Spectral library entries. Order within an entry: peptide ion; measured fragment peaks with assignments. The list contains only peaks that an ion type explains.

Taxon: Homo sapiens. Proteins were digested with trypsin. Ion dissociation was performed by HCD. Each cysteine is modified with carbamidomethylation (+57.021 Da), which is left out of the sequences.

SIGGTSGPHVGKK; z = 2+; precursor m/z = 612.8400
129.103 24 y(1)-18, 147.113 53 y(1), 173.129 1000 a(2), 201.124 154 b(2), 258.146 38 b(3), 332.230 231 y(3), 484.276 56 y(10)(2+), 512.782 521 y(11)(2+), 569.323 65 y(12)(2+), 603.835 160 parent-18(2+)
722.435 66 y(7), 809.465 177 y(8), 893.454 64 b(10), 1006.541 63 y(11)-18, 1024.551 820 y(11)
Estimated probability: 99%